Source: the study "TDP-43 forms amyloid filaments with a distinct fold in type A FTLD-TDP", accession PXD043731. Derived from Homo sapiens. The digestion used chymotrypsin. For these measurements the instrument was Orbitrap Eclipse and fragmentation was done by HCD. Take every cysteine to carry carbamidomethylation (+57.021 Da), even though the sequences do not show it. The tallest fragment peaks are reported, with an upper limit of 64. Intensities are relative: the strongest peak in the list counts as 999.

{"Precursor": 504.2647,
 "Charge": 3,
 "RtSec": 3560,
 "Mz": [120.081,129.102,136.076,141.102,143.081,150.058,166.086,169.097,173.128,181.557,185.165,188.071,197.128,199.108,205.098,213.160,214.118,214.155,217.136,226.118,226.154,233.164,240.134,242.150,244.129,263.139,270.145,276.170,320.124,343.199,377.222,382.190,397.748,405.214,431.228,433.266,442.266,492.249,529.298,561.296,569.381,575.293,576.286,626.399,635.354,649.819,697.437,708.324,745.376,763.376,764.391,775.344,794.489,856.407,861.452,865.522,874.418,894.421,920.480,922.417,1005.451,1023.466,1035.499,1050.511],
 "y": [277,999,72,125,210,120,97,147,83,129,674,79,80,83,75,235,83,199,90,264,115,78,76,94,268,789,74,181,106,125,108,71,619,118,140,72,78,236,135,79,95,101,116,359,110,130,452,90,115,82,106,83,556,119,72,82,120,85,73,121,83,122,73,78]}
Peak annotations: 150.06 y(1) | 377.22 y(3) | 492.25 y(4) | 894.42 y(8) | 1023.47 y(9) | 576.29 y(10)^2 | 649.82 y(11)^2 | 213.16 b(2) | 920.48 b(8) | 1005.45 y(9)-H2O | 185.17 a(2) | 343.20 internal-VDK | 405.21 internal-FKE | 442.27 internal-VDKV | 120.08 immonium F
Putative peptide: VLFKESESVDKVM (0.99)
Precursor mass error: -1.7 ppm | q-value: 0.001 | Protein: Heterogeneous nuclear ribonucleoprotein D0 (HNRNPD, Q14103) | Residues: 143-155 | Species: Homo sapiens | Residues whose order the peaks leave open: V1-L2, S6-S8, K11-V12